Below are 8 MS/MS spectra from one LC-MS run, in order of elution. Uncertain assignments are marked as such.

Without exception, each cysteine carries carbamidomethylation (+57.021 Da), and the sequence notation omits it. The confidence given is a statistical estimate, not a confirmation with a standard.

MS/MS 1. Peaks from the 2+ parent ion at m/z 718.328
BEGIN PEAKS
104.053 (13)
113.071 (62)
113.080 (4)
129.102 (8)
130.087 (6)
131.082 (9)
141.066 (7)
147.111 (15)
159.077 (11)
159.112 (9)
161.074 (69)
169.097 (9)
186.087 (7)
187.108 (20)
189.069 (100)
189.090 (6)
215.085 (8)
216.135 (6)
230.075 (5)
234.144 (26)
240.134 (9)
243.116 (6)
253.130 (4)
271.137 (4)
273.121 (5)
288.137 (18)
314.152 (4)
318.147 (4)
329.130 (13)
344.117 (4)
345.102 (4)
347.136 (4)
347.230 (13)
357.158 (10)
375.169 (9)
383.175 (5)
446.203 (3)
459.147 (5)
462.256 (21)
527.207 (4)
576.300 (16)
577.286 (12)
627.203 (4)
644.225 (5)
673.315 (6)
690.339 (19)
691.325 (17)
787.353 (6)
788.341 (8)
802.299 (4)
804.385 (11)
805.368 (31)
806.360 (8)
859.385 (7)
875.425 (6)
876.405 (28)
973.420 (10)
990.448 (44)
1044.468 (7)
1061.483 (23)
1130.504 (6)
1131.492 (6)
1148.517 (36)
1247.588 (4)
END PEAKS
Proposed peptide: GMVSANAN[Deamidated]NNDLSK
Assignment confidence: 0.45
Alternatives: GMVSANANN[Deamidated]NDLSK 0.40; GMVSANANNN[Deamidated]DLSK 0.10
Marked peaks under the best match: 189.069 [b2]; 161.074 [a2]; 990.448 [y9]; 1148.517 [y11]; 805.368 [y7]; 876.405 [y8]; 234.144 [y2]; 1061.483 [y10]; 462.256 [y4]; 187.108 [int VS]; 690.339 [y6]; 288.137 [b3]; 576.300 [y5]; 147.111 [y1]; 347.230 [y3]; 104.053 [imm(M)]; 159.077 [int SA]; 973.420 [y9-NH3]; 357.158 [b4-H2O]; 131.082 [int SA-CO]; 169.097 [int VS-H2O]; 375.169 [b4]; 159.112 [int VS-CO]; 788.341 [y7-NH3]; 129.102 [y1-H2O]; 141.066 [int SA-H2O]; 859.385 [y8-NH3]; 186.087 [int AN]; 1131.492 [y11-NH3]; 216.135 [y2-H2O]; 1130.504 [y11-H2O]; 673.315 [y6-NH3]; 787.353 [y7-H2O]; 130.087 [y1-NH3]; 230.075 [int N[Deamidated]N]; 459.147 [int N[Deamidated]NND]; 273.121 [int SAN]; 344.117 [int N[Deamidated]NN]; 1247.588 [y12]; 318.147 [int MVS]; 446.203 [b5]

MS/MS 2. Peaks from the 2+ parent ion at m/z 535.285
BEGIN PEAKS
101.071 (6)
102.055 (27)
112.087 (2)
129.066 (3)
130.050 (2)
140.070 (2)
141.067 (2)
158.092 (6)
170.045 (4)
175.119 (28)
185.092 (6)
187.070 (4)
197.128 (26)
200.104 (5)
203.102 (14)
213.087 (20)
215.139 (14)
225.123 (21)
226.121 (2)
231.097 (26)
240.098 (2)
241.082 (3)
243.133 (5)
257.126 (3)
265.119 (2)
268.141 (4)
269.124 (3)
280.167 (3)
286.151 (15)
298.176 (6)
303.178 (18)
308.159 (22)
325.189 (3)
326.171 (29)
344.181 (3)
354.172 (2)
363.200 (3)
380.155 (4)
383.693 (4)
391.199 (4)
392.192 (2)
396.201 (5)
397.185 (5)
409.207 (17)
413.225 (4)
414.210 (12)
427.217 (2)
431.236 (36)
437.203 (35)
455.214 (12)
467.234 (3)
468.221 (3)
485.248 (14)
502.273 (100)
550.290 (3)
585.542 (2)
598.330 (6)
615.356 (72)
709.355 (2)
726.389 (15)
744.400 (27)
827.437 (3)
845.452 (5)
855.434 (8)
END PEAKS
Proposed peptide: ELT[Dehydrated]ELAQQR
Assignment confidence: 0.50
Alternatives: ELTE[Dehydrated]LAQQR 0.20; E[Dehydrated]LTELAQQR 0.20
Marked peaks under the best match: 502.273 [y4]; 615.356 [y5]; 431.236 [y3]; 437.203 [b4-H2O]; 326.171 [b3]; 175.119 [y1]; 744.400 [y6]; 102.055 [a1]; 197.128 [int LT[Dehydrated]]; 308.159 [b3-H2O]; 225.123 [b2-H2O]; 213.087 [int T[Dehydrated]E]; 303.178 [y2]; 286.151 [y2-NH3]; 726.389 [y6-H2O]; 215.139 [a2]; 485.248 [y4-NH3]; 414.210 [y3-NH3]; 455.214 [b4]; 185.092 [int T[Dehydrated]E-CO]; 158.092 [y1-NH3]; 598.330 [y5-NH3]; 101.071 [imm(Q)]; 298.176 [a3]; 200.104 [int AQ]; 243.133 [b2]; 413.225 [y3-H2O]; 827.437 [y7]; 550.290 [b5-H2O]; 257.126 [int QQ]; 112.087 [imm(R-NH3)]; 427.217 [a4]

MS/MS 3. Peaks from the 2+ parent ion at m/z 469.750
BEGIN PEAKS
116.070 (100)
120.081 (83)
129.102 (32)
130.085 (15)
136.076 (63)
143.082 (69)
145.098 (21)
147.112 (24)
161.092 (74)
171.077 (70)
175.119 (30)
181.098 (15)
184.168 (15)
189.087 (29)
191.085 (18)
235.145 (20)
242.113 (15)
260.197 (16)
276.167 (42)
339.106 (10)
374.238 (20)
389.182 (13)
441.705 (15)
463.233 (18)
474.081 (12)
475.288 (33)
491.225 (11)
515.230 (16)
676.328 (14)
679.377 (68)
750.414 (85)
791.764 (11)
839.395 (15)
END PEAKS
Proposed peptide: STAGFTGGIK
Assignment confidence: 0.99
Alternatives: -
Mods: none | Monoisotopic mass: 937.4869 Da | Explained intensity: 52% | Termini: one end was not made by the enzyme
Marked peaks: 750.414 [y8]; 120.081 [imm(F)]; 161.092 [a2]; 171.077 [b2-H2O]; 679.377 [y7]; 475.288 [y5]; 129.102 [y1-H2O]; 189.087 [b2]; 147.112 [y1]; 374.238 [y4]; 260.197 [y2]; 242.113 [b3-H2O]; 130.085 [y1-NH3]

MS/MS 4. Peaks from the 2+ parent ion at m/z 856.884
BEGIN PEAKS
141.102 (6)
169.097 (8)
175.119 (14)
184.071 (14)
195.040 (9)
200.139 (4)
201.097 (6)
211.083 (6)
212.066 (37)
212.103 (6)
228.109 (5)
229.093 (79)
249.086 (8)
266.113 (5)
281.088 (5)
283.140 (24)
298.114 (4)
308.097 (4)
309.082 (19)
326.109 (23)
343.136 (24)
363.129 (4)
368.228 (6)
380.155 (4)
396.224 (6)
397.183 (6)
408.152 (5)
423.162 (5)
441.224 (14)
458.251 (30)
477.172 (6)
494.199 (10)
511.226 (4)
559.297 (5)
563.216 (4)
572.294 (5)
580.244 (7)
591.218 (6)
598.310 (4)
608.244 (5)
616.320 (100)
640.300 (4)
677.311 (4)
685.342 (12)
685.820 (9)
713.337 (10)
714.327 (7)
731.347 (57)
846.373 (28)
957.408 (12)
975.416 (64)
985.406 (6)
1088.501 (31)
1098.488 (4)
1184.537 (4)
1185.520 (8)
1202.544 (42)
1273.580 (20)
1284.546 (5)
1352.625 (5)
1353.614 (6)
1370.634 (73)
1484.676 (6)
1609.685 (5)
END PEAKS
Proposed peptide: NNNPANIEDN[Deamidated]GTPWR
Assignment confidence: 0.99
Alternatives: -
Mods: deamidation on N10 | Monoisotopic mass: 1711.7550 Da | Explained intensity: 84% | Protein match: Structural protein (EAY07_15815, A0AAW4AQF6) | Protein positions: 7-21
Marked peaks: 616.320 [y5]; 229.093 [b2]; 1370.634 [y12]; 975.416 [y8]; 731.347 [y6]; 1202.544 [y10]; 212.066 [b2-NH3]; 1088.501 [y9]; 458.251 [y3]; 846.373 [y7]; 283.140 [int NPA]; 343.136 [b3]; 326.109 [b3-NH3]; 1273.580 [y11]; 175.119 [y1]; 441.224 [y3-NH3]; 957.408 [y8-H2O]; 494.199 [b5-NH3]; 713.337 [y6-H2O]; 685.820 [y12 2+]; 169.097 [int PA]; 1185.520 [y10-NH3]; 714.327 [y6-NH3]; 212.103 [int NP]; 201.097 [a2]; 396.224 [int PANI]; 211.083 [b2-H2O]; 397.183 [int NNPA]; 1353.614 [y12-NH3]; 141.102 [int PA-CO]; 1484.676 [y13]; 559.297 [y4]; 608.244 [b6-NH3]; 423.162 [b4-NH3]; 1352.625 [y12-H2O]; 598.310 [y5-H2O]; 511.226 [b5]; 677.311 [y12-NH3 2+]; 1184.537 [y10-H2O]

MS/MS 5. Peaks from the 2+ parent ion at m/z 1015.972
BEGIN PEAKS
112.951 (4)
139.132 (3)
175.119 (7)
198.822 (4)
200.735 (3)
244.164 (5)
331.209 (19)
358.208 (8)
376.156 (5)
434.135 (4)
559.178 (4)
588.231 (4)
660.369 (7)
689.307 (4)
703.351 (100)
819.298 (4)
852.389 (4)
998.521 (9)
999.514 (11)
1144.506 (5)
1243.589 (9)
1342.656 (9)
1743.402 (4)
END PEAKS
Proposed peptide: AAGNM[Oxidation]DIVVEYTETYNPK
Assignment confidence: 0.90
Alternatives: -
Mods: oxidation on M5 | Monoisotopic mass: 2029.9303 Da | Explained intensity: 17% | Protein match: Viral coat protein P2 N-terminal domain-containing protein (EAY07_15855, A0AAW4ARE3) | Protein positions: 247-264 | Termini: one end was not made by the enzyme
Marked peaks: 1342.656 [y11]; 1243.589 [y10]; 358.208 [y3]; 244.164 [y2]; 1144.506 [y9]; 559.178 [b6-NH3]

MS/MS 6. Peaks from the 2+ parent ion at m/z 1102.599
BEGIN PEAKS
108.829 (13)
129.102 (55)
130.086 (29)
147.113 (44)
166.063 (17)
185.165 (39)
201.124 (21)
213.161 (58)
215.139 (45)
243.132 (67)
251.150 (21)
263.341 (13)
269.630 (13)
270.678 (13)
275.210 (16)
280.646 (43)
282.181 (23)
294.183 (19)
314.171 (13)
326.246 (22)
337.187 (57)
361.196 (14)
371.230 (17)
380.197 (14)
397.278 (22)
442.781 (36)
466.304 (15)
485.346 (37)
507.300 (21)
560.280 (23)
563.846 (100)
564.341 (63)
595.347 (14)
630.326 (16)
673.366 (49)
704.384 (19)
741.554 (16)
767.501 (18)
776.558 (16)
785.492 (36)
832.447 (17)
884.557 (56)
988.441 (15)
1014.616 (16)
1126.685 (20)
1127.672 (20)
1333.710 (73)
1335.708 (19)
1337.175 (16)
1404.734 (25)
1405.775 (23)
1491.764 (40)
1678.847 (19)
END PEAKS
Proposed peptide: IVLAESVSAPIYQQLSDELK as its M+1 isotope
Assignment confidence: 0.90
Alternatives: -
Mods: none | Monoisotopic mass: 2202.1784 Da | Explained intensity: 34%
Marked peaks: 1333.710 [y11]; 213.161 [b2]; 129.102 [y1-H2O]; 147.113 [y1]; 1491.764 [y13]; 185.165 [a2]; 130.086 [y1-NH3]; 1404.734 [y12]; 282.181 [int API]; 326.246 [b3]; 397.278 [b4]; 704.384 [y6]; 832.447 [y7]; 371.230 [y3-H2O]; 630.326 [int PIYQQ]; 595.347 [b6-H2O]; 314.171 [int LAE]

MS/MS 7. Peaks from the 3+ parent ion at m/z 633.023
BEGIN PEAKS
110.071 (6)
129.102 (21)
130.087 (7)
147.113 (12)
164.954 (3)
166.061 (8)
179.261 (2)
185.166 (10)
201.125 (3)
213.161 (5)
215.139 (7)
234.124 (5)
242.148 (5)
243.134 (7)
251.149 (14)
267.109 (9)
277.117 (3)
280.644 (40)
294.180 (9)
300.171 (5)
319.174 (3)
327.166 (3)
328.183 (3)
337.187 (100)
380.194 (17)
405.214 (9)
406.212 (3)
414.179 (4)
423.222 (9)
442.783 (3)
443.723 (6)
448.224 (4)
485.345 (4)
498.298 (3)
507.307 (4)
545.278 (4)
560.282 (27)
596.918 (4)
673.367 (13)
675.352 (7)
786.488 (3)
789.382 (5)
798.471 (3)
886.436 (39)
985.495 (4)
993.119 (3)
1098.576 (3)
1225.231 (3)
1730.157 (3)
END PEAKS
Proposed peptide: LVSGSILQLVPNNLESGR as its M+1 isotope
Assignment confidence: 0.90
Alternatives: -
Mods: none | Monoisotopic mass: 1895.0476 Da | Explained intensity: 18%
Marked peaks: 886.436 [y8]; 185.166 [a2]; 675.352 [y6]; 443.723 [y8 2+]; 213.161 [b2]; 789.382 [y7]; 985.495 [y9]; 319.174 [y3]; 1098.576 [y10]; 798.471 [b8]

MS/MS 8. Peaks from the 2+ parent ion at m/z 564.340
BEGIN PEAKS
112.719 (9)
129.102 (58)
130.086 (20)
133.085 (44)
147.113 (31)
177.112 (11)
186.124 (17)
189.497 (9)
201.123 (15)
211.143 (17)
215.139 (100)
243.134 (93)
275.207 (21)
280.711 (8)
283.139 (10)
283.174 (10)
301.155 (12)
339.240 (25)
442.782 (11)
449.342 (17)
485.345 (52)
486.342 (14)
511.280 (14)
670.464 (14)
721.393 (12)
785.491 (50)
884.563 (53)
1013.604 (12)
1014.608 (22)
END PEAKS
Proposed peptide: IEVDGKPIKK as its M+1 isotope
Assignment confidence: 0.90
Alternatives: -
Mods: none | Monoisotopic mass: 1125.6758 Da | Explained intensity: 79%
Marked peaks: 215.139 [a2]; 243.134 [b2]; 129.102 [y1-H2O]; 884.563 [y8]; 485.345 [y4]; 785.491 [y7]; 147.113 [y1]; 339.240 [int KPI]; 1014.608 [y9 isotope]; 275.207 [y2]; 130.086 [y1-NH3]; 211.143 [int PI]; 186.124 [int GK]; 670.464 [y6]; 721.393 [b7-H2O]; 1013.604 [y9]; 442.782 [y8 2+]; 283.174 [int GKP]

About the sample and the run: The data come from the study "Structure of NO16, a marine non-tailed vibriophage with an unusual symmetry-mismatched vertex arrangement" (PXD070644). The study's record names Vibrio anguillarum and Elsinorevirus NO16. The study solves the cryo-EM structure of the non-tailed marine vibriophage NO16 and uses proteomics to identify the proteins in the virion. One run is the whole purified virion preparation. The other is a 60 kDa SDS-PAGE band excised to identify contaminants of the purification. Sample conditions: strain: NO16; material: purified virions; extract: S-Trap trypsin digestion; genome: MH730557. For digestion, trypsin was used. MS2 spectra: HCD, acquired on Orbitrap Exploris 240.